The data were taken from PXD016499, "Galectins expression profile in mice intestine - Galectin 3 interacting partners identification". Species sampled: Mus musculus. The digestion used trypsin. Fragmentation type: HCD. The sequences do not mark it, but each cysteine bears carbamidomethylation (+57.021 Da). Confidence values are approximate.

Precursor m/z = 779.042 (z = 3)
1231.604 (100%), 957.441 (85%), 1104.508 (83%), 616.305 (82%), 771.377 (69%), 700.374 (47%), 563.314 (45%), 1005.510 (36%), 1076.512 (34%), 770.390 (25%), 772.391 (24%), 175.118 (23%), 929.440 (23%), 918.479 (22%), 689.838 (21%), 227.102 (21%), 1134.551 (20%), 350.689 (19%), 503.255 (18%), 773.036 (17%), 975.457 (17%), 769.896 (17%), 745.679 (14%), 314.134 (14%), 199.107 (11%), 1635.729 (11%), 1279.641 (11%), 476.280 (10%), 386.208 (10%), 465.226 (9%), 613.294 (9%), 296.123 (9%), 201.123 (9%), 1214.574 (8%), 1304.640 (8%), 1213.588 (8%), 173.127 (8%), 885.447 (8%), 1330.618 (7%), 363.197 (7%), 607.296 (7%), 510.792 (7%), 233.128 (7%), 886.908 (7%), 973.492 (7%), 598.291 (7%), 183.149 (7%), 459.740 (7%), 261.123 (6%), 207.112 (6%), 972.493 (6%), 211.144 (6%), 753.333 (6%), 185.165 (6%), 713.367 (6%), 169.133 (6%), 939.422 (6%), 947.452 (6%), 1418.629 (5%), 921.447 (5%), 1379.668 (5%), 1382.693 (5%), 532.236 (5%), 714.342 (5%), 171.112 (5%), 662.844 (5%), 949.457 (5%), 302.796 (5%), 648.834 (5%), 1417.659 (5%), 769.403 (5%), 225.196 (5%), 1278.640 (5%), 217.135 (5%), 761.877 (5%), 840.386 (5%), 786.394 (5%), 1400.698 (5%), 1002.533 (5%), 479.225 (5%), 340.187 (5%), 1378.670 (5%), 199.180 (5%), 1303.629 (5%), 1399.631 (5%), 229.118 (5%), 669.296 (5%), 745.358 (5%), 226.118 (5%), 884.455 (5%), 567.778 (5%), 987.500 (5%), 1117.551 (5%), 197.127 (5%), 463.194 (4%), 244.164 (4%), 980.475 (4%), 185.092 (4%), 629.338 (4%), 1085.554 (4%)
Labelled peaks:
y(1) +R 175.118
y(3) +TS 363.197
y(4) +I 476.280
y(5) +S 563.314
y(6) +H 700.374
y(6) 2+ 350.689
y(7) 2+ +A 386.208
y(8) +F 918.479
y(8) 2+ 459.740
y(9) +S 1005.510
y(9) 2+ 503.255
y(10) +E 1134.551
y(10) 2+ 567.778
y(11) +P 1231.604
y(11) 2+ 616.305
y(12) +F 1378.670
y(12) 2+ 689.838
b(5) 613.294
b(6) +T 714.342
b(8) +GW 957.441
b(8) 2+ 479.225
b(9) +F 1104.508
b(11) +PE 1330.618
b(14) +SFA 1635.729
b(15) 2+ +H 886.908
y(9)-H2O 987.500
y(11)-H2O 1213.588
y(11)-NH3 1214.574
y(11)-H2O 2+ 607.296
b(8)-H2O 939.422
b(12)-H2O 1399.631
a(8) 929.440
a(9) 1076.512
precursor-H2O 3+ 773.036
internal SI-CO 173.127
internal PE-CO 199.107
internal SI 201.123
internal PE 227.102
internal PES-H2O 296.123
internal PES 314.134
internal PESFA 532.236
internal PESFAH 669.296
y(12) M+1 1379.668
Ranked matches:
  [Acetyl]-LRDGETGWFPESFAHSITSR | medium, 70%